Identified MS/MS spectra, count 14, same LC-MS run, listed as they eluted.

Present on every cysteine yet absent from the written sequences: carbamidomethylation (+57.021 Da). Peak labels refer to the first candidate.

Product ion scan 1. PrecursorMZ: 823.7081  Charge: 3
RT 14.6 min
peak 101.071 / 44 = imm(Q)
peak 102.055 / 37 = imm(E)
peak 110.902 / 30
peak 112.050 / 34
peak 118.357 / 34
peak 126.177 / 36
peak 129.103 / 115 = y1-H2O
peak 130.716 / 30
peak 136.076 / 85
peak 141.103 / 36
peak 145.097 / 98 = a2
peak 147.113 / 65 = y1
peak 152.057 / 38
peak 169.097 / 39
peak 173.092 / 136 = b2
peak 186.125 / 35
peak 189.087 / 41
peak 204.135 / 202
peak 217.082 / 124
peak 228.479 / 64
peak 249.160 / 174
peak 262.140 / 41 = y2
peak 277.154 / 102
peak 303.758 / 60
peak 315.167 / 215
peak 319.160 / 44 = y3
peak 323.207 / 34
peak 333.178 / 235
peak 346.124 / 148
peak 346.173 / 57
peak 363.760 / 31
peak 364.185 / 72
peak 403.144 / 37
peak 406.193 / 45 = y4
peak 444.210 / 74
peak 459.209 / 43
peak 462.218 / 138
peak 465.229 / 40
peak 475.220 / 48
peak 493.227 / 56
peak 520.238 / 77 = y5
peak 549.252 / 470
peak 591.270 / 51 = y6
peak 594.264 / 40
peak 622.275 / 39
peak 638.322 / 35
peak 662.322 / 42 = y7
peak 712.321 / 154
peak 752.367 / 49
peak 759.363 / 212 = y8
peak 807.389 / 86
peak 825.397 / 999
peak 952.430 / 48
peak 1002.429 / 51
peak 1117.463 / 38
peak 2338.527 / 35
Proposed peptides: {"TATPPKDEANAEQNGGEPAANSGDK": "90%"}

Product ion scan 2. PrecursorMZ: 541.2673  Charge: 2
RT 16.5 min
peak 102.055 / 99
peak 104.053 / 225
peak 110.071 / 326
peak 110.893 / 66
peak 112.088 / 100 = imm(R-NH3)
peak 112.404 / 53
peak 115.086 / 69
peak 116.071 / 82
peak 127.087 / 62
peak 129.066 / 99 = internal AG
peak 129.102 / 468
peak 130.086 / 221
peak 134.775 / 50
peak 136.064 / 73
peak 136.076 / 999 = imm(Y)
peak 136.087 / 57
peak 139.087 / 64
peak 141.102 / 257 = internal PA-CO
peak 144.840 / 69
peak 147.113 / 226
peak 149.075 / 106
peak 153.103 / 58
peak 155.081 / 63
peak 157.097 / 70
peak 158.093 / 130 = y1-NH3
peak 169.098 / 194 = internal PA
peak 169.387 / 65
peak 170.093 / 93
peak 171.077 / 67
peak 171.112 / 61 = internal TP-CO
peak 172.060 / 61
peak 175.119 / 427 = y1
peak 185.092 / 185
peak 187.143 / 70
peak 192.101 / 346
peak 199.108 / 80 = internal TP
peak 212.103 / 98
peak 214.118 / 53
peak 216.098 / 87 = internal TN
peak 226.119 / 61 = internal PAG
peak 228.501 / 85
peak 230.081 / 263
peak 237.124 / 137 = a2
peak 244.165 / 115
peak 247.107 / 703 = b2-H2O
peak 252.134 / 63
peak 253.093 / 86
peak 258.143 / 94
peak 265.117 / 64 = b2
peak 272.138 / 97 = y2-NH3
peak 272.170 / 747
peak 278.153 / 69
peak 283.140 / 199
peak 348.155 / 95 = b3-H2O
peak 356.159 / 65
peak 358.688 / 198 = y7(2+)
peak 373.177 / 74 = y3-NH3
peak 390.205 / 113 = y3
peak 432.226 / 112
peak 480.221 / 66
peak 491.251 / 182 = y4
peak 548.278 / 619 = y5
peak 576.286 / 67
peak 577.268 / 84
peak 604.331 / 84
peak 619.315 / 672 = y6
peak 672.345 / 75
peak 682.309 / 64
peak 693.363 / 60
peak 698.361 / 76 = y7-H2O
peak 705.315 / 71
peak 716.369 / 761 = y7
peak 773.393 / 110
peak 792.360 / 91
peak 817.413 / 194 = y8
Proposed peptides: {"YTTPAGTTNR": "99%"}

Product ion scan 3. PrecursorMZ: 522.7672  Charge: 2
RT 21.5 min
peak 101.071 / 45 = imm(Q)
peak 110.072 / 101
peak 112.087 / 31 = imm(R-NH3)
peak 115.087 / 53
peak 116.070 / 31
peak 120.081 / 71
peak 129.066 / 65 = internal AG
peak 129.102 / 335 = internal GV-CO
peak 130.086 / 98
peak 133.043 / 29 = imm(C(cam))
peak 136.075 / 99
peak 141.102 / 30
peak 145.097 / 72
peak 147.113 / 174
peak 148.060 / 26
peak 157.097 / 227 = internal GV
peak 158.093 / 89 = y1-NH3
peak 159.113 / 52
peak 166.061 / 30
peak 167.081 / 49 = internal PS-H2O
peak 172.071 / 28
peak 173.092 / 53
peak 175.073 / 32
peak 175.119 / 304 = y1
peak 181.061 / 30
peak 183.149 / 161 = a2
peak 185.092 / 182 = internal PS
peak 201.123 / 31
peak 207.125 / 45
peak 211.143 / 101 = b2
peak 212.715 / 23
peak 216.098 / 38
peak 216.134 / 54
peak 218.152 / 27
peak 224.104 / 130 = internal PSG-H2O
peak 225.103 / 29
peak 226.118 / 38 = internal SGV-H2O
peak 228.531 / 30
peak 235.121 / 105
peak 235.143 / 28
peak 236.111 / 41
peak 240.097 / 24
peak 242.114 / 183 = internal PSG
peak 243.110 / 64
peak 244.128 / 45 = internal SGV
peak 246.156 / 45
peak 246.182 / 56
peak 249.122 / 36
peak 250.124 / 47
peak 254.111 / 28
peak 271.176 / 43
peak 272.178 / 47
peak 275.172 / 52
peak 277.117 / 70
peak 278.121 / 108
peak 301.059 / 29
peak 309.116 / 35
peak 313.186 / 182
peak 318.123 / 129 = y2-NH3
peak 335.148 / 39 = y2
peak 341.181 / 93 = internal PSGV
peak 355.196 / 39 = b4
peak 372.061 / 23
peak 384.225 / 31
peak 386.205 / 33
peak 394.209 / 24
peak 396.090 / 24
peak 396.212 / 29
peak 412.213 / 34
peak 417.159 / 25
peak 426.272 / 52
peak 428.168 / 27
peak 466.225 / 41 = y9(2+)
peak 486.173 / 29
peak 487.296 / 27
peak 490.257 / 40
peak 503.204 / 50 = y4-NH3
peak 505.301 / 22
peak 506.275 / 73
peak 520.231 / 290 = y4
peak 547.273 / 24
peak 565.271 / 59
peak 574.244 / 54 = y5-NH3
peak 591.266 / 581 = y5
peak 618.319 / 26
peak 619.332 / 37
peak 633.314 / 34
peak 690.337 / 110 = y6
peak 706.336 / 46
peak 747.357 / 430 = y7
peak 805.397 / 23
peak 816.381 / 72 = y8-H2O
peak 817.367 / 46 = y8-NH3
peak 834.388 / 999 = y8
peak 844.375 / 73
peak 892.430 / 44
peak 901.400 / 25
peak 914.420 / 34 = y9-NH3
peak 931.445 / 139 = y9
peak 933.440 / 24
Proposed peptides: {"LPSGVAGQCR": "99%"}

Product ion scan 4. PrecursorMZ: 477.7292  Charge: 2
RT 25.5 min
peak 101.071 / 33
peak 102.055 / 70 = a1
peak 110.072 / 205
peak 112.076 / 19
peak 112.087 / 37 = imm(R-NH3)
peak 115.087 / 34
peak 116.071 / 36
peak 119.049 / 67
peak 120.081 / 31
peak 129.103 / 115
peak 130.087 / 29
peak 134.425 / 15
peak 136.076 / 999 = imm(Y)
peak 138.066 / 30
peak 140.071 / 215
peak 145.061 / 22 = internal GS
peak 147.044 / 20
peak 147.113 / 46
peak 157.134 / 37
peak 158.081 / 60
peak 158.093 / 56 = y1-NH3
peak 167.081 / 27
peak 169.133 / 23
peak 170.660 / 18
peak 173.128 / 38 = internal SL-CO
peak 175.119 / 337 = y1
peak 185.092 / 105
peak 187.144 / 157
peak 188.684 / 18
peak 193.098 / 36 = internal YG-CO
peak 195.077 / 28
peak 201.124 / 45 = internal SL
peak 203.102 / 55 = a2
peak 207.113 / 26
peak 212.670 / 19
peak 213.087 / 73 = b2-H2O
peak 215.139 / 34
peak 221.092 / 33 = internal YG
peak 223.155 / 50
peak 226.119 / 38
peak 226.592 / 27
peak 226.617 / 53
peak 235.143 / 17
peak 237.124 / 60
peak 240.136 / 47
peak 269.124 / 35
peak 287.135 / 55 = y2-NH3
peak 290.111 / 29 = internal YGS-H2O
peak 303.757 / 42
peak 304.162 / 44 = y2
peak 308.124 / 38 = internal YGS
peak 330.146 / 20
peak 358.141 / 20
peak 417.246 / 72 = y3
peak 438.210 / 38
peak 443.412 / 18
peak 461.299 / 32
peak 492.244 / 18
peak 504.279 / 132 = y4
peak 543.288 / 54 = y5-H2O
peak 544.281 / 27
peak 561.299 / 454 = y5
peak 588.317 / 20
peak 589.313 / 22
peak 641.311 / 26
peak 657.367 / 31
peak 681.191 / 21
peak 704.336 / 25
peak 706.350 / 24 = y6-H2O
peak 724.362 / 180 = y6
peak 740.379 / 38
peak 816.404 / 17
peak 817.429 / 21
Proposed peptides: {"ETYGSLER": "99%"}

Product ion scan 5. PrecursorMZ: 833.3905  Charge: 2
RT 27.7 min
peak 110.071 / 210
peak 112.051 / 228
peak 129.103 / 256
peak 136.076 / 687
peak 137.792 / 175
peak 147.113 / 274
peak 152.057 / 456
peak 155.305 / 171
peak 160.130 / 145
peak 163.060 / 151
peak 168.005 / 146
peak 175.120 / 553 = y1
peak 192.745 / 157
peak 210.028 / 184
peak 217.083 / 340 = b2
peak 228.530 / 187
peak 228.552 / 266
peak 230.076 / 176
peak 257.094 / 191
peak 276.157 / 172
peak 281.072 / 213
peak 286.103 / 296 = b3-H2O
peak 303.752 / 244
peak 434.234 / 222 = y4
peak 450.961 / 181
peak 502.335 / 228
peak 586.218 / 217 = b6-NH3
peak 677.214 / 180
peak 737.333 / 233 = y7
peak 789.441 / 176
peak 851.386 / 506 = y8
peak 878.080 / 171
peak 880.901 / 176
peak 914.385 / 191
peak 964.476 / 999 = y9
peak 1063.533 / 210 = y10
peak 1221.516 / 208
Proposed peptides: {"TDSANNVLNSSETTGR": "90%"}

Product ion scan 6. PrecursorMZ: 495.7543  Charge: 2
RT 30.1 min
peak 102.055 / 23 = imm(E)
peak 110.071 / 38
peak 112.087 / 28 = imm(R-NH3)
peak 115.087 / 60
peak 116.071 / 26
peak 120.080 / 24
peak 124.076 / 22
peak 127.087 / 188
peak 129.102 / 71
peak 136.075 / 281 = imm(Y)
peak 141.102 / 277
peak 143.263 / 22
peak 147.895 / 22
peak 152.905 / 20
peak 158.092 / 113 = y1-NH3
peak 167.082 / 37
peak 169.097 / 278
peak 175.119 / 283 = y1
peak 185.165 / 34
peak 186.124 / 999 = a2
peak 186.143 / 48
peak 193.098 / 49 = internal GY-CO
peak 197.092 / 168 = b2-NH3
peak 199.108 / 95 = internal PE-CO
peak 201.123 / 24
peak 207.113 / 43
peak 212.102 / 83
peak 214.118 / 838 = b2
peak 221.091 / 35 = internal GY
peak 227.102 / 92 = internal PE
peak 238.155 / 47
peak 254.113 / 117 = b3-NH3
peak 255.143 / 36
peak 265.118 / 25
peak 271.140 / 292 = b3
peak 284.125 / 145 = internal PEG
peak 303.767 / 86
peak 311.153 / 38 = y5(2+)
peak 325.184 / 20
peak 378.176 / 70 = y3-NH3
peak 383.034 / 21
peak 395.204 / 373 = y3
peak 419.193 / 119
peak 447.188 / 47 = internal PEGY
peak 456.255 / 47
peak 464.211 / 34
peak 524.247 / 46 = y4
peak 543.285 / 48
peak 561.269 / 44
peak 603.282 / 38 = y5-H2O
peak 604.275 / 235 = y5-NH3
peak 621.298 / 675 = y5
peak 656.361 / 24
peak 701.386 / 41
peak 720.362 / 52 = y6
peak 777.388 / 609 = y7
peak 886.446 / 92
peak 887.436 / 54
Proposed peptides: {"NVGVPEGYR": "99%"}

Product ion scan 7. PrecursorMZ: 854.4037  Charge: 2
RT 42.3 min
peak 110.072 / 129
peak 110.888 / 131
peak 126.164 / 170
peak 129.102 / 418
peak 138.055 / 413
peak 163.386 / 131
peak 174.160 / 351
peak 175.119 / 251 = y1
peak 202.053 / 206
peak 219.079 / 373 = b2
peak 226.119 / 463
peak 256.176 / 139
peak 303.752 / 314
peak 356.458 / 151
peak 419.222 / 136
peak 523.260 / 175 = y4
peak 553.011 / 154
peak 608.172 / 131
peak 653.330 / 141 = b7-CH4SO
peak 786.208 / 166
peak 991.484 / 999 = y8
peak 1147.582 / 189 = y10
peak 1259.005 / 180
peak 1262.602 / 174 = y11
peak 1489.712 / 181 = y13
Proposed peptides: {"AM(ox)VQDGVPIEEAYNR": "90%"}

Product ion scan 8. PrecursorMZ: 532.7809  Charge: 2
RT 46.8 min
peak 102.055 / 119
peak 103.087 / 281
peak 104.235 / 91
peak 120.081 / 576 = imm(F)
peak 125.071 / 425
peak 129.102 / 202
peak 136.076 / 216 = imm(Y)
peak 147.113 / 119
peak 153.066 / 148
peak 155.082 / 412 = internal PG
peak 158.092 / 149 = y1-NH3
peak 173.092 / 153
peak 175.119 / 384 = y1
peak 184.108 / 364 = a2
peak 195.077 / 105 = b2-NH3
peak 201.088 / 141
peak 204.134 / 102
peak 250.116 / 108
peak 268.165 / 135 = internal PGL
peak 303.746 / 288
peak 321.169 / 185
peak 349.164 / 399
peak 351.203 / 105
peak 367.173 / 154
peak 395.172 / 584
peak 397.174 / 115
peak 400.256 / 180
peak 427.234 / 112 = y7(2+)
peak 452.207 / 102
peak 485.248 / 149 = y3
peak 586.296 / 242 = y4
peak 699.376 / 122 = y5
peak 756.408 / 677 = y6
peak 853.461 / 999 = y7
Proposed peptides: {"NPPGLTYFR": "99%"}

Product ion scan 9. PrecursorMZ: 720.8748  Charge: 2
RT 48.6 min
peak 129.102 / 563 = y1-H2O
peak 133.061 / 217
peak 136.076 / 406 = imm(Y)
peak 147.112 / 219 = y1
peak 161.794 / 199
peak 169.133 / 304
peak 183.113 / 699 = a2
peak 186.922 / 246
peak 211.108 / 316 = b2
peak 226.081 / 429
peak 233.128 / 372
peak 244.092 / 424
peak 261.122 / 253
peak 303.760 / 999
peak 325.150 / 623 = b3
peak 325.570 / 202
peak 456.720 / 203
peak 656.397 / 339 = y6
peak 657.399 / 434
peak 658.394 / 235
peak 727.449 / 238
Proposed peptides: {"(pyro)-QVNEPYAPVLAEK": "90%"}

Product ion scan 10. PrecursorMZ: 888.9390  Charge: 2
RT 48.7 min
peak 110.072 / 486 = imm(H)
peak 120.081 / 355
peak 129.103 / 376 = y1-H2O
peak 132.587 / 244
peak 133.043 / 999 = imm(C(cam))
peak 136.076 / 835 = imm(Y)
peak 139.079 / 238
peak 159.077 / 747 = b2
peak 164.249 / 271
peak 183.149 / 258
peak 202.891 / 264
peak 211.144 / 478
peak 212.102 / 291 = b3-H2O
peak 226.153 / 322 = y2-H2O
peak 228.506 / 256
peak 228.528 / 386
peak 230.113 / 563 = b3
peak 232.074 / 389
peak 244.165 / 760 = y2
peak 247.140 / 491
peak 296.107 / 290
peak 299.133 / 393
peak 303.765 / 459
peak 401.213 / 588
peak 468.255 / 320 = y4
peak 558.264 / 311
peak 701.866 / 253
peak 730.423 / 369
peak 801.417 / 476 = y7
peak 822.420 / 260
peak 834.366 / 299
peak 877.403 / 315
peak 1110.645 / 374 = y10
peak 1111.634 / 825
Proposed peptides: {"SAACYNPIVYGISHPK": "90%"}

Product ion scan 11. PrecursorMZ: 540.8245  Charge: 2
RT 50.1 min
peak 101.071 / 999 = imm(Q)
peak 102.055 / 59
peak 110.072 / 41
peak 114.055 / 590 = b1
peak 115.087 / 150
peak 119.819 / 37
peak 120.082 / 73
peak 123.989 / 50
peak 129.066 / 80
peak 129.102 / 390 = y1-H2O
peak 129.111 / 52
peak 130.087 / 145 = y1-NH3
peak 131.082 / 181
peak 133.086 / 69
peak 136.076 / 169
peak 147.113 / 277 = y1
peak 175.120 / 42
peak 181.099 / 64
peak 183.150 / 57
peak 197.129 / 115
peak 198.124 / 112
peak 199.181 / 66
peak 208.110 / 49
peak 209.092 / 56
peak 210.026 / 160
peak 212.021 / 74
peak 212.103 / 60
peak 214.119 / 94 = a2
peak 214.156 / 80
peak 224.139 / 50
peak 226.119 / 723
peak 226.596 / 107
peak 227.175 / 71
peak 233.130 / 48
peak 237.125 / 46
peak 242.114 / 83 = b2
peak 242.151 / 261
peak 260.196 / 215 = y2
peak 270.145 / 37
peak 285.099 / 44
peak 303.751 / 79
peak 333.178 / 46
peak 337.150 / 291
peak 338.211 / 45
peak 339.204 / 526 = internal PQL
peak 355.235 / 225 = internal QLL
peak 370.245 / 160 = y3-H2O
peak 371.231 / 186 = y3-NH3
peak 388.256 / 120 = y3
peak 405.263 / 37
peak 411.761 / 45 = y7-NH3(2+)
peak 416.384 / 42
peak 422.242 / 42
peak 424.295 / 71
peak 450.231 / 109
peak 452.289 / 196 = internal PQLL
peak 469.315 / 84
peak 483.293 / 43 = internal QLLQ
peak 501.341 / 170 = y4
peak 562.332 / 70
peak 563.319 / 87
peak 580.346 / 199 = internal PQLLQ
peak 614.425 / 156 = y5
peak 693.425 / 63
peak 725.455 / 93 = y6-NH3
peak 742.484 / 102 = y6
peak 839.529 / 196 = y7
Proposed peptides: {"(ac)-AQPQLLQIK": "99%"}

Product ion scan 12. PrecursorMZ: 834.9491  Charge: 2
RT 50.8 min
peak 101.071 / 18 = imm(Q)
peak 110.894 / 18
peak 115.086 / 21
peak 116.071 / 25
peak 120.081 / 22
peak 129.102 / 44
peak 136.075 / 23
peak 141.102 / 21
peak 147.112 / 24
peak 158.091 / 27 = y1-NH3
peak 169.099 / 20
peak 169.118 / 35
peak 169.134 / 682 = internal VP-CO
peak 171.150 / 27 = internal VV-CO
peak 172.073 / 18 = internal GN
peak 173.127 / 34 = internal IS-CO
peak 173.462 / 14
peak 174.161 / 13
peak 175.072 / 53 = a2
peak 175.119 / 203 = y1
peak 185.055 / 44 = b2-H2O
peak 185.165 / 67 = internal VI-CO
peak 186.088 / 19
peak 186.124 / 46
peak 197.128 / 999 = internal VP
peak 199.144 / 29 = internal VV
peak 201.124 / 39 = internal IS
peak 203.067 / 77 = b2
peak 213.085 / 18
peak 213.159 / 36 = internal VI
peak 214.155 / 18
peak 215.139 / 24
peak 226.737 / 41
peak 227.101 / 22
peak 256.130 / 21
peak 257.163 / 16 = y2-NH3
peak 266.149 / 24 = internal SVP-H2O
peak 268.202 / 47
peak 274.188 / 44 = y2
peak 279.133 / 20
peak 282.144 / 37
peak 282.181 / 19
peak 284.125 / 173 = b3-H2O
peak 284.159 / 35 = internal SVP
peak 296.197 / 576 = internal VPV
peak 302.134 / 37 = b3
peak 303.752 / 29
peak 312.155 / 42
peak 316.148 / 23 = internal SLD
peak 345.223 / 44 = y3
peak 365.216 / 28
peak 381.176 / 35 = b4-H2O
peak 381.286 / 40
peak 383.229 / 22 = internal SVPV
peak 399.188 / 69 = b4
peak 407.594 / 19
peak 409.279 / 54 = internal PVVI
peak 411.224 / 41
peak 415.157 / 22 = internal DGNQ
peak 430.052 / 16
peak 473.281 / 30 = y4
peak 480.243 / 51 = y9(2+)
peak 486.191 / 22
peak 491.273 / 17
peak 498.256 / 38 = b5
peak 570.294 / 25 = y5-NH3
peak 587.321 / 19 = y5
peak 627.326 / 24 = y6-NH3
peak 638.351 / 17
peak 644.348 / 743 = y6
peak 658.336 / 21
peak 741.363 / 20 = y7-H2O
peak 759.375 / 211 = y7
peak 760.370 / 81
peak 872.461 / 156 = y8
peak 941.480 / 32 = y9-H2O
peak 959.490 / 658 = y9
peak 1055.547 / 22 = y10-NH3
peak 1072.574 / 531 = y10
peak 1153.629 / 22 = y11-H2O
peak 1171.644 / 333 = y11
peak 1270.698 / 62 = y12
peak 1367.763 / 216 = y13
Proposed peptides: {"DSVPVVISLDGNQAVR": "99%"}

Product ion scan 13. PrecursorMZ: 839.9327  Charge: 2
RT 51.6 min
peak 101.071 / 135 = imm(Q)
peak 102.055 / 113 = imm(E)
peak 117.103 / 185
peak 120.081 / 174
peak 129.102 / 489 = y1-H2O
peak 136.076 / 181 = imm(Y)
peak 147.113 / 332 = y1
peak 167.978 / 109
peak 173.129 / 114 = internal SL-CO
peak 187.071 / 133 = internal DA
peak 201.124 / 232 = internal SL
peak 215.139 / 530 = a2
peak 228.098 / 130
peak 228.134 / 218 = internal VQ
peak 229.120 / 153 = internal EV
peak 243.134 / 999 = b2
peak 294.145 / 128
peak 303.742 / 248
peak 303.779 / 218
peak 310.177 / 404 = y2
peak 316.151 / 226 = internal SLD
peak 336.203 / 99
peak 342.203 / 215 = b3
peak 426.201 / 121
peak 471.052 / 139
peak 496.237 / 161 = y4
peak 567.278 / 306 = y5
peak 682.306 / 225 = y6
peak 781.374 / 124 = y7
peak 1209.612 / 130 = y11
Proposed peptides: {"LEVQSLDLVDAGEYK": "99%"}

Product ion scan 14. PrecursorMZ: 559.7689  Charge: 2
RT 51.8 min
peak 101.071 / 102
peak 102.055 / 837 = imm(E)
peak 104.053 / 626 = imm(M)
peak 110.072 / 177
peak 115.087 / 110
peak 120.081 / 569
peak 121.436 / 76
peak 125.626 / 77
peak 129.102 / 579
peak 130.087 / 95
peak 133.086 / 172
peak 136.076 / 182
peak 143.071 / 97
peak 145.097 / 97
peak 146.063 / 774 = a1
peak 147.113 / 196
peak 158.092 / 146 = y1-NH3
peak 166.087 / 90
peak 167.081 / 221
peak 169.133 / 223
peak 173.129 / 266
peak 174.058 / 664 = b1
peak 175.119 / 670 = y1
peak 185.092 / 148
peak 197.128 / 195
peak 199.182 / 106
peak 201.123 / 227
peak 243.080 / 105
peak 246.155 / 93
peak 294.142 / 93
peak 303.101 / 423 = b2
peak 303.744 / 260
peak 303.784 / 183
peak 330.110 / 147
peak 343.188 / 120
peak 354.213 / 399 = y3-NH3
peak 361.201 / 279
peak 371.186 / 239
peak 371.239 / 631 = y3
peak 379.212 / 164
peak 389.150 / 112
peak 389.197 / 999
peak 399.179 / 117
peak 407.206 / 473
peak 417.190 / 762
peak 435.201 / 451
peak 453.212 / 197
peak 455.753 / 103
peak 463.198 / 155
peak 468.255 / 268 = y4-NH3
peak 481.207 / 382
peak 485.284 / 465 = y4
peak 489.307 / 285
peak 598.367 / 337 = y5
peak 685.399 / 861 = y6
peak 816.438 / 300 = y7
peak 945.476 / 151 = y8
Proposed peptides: {"(ac)-MEMSLNPVR": "99%"}

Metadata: In terms of species, the sample is from Drosophila melanogaster. The study asks how Drosophila Neuroligin 2 (DNlg2) controls F-actin assembly at the neuromuscular junction. Mass spectrometry was used to find DNlg2-interacting proteins. One experiment used GFP-Trap pull-down of EGFP-tagged DNlg2 against a GFP-only control. The other used GST pull-downs of the extracellular and intracellular DNlg2 fragments incubated with adult fly head lysate. Recorded for this sample: extract: affinity pull-down. Proteins were proteolysed with trypsin. Data were collected with HCD fragmentation on Q Exactive.